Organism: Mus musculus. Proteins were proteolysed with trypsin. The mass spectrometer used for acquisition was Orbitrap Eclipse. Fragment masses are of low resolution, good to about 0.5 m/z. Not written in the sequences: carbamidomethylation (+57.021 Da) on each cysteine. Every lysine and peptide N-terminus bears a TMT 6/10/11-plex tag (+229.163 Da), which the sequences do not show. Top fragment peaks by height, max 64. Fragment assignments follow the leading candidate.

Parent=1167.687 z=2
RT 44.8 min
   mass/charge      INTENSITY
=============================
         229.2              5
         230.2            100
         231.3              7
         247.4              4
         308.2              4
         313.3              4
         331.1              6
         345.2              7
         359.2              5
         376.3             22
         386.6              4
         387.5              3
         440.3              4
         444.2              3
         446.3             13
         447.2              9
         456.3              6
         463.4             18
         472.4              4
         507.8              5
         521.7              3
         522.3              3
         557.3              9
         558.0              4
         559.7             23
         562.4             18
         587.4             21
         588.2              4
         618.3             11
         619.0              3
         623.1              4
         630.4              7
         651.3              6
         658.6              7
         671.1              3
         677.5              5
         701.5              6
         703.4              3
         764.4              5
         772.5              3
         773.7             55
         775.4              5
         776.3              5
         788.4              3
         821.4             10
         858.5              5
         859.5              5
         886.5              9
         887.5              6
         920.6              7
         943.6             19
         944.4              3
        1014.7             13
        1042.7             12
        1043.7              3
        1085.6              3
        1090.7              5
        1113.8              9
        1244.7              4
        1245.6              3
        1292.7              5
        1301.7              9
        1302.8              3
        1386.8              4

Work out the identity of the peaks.
y1 (376.3), y2 (463.4), y3 (562.4), y4 (677.5), y5 (764.4), y6 (821.4), y7 (920.6), y9 (1090.7), y11 (1292.7), b1 (587.4), b2 (658.6), b3 (773.7), b4 (886.5), b5 (943.6), b6 (1042.7), b7 (1113.8), b8 (1244.7), b9 (1301.7), y1-NH3 (359.2), y2-NH3 (446.3), a2 (630.4), a6 (1014.7), a7 (1085.6), b4 isotope (887.5), b5 isotope (944.4), b6 isotope (1043.7), b8 isotope (1245.6), b9 isotope (1302.8)

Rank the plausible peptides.
  KADIGVAMGIVGSDVSK (0.99)